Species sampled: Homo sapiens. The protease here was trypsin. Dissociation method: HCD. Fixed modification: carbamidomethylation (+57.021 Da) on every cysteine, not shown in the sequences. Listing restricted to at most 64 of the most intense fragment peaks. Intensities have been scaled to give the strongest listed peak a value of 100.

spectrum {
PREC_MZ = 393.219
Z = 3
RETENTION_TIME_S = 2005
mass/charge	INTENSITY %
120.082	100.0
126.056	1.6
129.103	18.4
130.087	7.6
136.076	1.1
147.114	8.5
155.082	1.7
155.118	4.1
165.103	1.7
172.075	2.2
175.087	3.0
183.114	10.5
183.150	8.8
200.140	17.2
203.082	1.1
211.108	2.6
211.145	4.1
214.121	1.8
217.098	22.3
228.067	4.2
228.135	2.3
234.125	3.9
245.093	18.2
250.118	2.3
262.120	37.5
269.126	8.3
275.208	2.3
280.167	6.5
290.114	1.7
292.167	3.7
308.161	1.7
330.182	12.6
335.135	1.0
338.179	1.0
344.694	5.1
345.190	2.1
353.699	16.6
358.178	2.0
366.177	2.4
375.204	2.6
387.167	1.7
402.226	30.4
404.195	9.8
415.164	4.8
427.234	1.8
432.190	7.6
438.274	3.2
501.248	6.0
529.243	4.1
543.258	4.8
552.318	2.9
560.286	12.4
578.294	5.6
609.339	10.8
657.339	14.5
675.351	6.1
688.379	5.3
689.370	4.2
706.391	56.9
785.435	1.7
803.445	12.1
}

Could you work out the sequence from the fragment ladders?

The precursor is at m/z 393.219, its charge is 3+, and its neutral mass is 1176.635 Da.

Stepping through the y ions from the C-terminus, beginning from water plus a proton (19.018):
y1 147.114: +128.096 = K
y2 275.208: +128.094 = K
y3 438.274: +163.066 = Y
y4 552.318: +114.044 = N
y5 609.339: +57.021 = G
y6 706.391: +97.052 = P
y7 803.445: +97.054 = P
MH+ minus the last y ion: 374.20 = residues not identified by this step

Reading the b ions from the N-terminus, with a proton (1.007) as the start:
b2 262.120: +261.113 = a gap that could be F + N
b3 375.204: +113.084 = L/I

Reading, N- to C-terminus: [gap 261.113]LPPGNYKK (unresolved stretches are given as masses). L is written for L/I.

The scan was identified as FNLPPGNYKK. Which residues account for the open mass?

Gap 261.113 -> FN (261.111)
Total: 1176.629 Da calculated, 1176.635 Da from the precursor.

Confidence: firm, 99%
Peak labels: [(147.114, "y_1"), (275.208, "y_2"), (438.274, "y_3"), (552.318, "y_4"), (609.339, "y_5"), (706.391, "y_6"), (353.699, "y_6^2"), (803.445, "y_7"), (402.226, "y_7^2"), (262.120, "b_2"), (375.204, "b_3"), (129.103, "y_1-H2O"), (130.087, "y_1-NH3"), (689.370, "y_6-NH3"), (245.093, "b_2-NH3"), (358.178, "b_3-NH3"), (234.125, "a_2"), (155.082, "int PG"), (183.150, "int LP-CO"), (200.140, "int NL-CO"), (211.145, "int LP"), (228.135, "int NL"), (269.126, "int PGN"), (292.167, "int YK"), (335.135, "int GNY"), (366.177, "int PPGN"), (432.190, "int PGNY"), (529.243, "int PPGNY"), (560.286, "int PGNYK"), (657.339, "int PPGNYK"), (120.082, "immonium F"), (136.076, "immonium Y")]